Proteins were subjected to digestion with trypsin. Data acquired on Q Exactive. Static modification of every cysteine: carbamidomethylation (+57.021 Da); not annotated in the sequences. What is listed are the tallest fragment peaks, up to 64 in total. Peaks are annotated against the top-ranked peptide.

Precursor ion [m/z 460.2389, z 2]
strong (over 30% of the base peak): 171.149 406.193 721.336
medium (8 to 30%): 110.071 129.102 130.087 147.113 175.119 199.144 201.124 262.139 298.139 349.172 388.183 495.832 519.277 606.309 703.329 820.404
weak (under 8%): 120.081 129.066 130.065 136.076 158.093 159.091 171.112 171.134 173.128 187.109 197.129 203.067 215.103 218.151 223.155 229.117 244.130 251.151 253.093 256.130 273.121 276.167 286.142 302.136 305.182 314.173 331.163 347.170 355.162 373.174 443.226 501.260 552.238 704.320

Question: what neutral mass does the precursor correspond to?
The calculation (m/z − 1.00728) × 2 returns 918.463 Da.

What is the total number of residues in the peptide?
Peptide length = 9 residues.

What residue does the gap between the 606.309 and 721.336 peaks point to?
Spacing 115.027 -> aspartate (D), residue mass 115.027.

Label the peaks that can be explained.
y1 +K at 147.113 | y2 +D at 262.139 | y3 +S at 349.172 | y4 +G at 406.193 | y5 +I at 519.277 | y6 +S at 606.309 | y7 +D at 721.336 | y8 +V at 820.404 | b2 +VV at 199.144 | b3 +D at 314.173 | y1-H2O at 129.102 | y1-NH3 at 130.087 | y2-H2O at 244.130 | y3-H2O at 331.163 | y4-H2O at 388.183 | y7-H2O at 703.329 | a2 at 171.149 | int IG at 171.112 | int SI-CO at 173.128 | int VD-CO at 187.109 | int SI at 201.124 | int DS at 203.067 | int VD at 215.103 | int VDS at 302.136 | int DSIG at 373.174

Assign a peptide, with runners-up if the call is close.
VVDSIGSDK 99%

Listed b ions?
b2 and b3.

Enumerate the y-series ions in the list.
y1, y2, y3, y4, y5, y6, y7 and y8.

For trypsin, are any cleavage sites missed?
No missed sites.